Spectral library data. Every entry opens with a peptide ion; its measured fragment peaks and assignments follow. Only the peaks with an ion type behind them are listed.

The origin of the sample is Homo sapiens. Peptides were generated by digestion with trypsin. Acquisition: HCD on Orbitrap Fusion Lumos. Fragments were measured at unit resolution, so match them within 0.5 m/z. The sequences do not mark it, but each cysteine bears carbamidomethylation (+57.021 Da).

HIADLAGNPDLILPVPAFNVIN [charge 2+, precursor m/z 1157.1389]
233.2,12 "b(2)-H2O"
246.2,17 "y(2)"
251.1,13 "b(2)"
437.3,14 "b(4)"
550.3,15 "b(5)"
621.4,19 "b(6)"
678.3,13 "b(7)"
757.4,13 "y(7)-NH3"
774.5,49 "y(7)"
792.5,56 "b(8)"
793.5,19 "b(8) M+1"
970.7,27 "y(9)"
1004.6,37 "b(10)"
1083.7,12 "y(10)"
1117.6,37 "b(11)"
1118.6,22 "b(11) M+1"
1230.8,77 "b(12)"
1231.8,60 "b(12) M+1"
1343.8,100 "b(13)"
1344.8,71 "b(13) M+1"
1440.8,15 "b(14)"
1521.9,14 "y(14)"
1539.8,42 "b(15)"
Assignment confidence: very strong